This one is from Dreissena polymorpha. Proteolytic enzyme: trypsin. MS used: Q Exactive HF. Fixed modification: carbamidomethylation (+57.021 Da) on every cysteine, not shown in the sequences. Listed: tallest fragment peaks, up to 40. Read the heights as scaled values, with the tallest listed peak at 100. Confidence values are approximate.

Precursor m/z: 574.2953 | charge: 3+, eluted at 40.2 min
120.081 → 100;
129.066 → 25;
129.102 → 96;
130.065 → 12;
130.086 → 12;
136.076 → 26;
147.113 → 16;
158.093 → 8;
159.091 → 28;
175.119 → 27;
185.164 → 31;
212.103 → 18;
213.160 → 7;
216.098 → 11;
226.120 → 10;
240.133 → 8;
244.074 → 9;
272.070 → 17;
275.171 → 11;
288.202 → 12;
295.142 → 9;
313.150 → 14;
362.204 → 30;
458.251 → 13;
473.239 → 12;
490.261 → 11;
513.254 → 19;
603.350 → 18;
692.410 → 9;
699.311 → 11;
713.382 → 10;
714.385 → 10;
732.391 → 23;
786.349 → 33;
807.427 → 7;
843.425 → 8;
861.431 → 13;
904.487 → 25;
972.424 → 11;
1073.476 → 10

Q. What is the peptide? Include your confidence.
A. LVKEENFEELQSGAK (99%)

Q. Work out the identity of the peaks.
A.
120.081	immonium F
129.102	y1-H2O
130.086	y1-NH3
147.113	y1
185.164	a2
213.160	b2
216.098	internal-SGA
275.171	y3
362.204	y4
473.239	y5-NH3
490.261	y5
603.350	y6
713.382	b6
714.385	y7-H2O
732.391	y7
843.425	b7-NH3
861.431	y8

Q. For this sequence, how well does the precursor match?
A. m/z calculated: 574.2966. Resulting error: -2.2 ppm.

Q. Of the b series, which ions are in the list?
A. b2 and b6.